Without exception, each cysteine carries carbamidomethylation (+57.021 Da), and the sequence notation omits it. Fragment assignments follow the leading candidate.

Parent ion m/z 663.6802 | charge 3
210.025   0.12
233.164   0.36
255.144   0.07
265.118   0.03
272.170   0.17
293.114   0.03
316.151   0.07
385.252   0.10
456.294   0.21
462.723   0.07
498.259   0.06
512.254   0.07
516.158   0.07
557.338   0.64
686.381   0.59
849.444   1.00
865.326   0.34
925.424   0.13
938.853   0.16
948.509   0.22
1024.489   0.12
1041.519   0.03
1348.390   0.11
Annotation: 272.170 -> y2, 385.252 -> y3, 456.294 -> y4, 557.338 -> y5, 686.381 -> y6, 849.444 -> y7, 948.509 -> y8, 1041.519 -> b10, 255.144 -> y2-NH3, 925.424 -> b9-NH3, 462.723 -> b9-H2O 2+, 1024.489 -> b10-NH3, 512.254 -> b10-H2O 2+, 265.118 -> int(YE-CO), 293.114 -> int(YE)
Possible identities: {"QEDGKLVGDVVYETALPR": "90%"}
Molecular formula: C87H141N23O30 | Theoretical neutral mass: 1988.0215 Da | Precursor error: -1.4 ppm | Matched intensity: 73% | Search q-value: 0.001 | Protein match: Bifunctional protein FolD 2 (folD2, Q88KM5) | Position in protein: 235-252 | Protein's organism: Pseudomonas putida | Measured neutral mass: 1988.019 Da | Order not shown by the fragments: Q1-V10, P17-R18

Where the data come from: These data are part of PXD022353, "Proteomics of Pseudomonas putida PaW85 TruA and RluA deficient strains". Species of origin: Pseudomonas putida KT2440. Recorded for this sample: strain: PaW85 (KT2440 isogenic); material: whole cells; genotype: wild type; medium: M9 glucose + casamino acids; time: mid-log phase. Protein cleavage by trypsin. What were the spectra measured on? LTQ Orbitrap XL.